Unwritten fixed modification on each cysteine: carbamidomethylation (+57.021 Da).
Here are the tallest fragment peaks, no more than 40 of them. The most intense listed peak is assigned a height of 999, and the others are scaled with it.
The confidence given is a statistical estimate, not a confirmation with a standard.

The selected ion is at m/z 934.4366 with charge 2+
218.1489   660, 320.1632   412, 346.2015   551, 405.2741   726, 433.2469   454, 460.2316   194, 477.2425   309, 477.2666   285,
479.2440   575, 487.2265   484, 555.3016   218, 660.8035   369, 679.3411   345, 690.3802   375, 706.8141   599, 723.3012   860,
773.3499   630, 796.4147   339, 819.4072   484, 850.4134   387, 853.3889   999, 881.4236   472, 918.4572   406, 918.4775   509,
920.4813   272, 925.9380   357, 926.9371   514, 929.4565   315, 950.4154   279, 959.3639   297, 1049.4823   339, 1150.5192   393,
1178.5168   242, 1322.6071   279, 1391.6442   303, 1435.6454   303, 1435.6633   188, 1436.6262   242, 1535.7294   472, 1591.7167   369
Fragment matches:
m/z 218.15: y2
m/z 477.24: y4
m/z 819.41: y7
m/z 918.48: y8
m/z 660.80: y11²⁺
m/z 1435.65: y12
m/z 1591.72: y14
m/z 433.25: b4
m/z 950.42: b8
m/z 1049.48: b9
m/z 1178.52: b10
m/z 1391.64: b12
m/z 460.23: y4-NH3
m/z 1150.52: a10
m/z 925.94: prec-NH3²⁺
m/z 320.16: internal-YGV
Matches:
1. LYGVDCNQVENVMQAK: near certain
Formula: C78H126N22O27S2 | Calculated monoisotopic mass: 1866.8604 Da | Precursor error: -0.9 ppm | Explained intensity: 36% | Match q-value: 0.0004 | Neutral mass: 1866.859 Da | Order not shown by the fragments: L1-Y2, G3-V4, C6-Q8, N11-V12, M13-Q14, A15-K16

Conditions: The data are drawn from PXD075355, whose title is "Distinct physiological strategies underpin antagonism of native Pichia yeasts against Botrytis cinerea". Organisms in this study: Pichia kudriavzevii and Pichia kluyveri. The sample: material: cells from culture; treatment: mono-culture. The digest was prepared with trypsin. MS used: timsTOF Pro.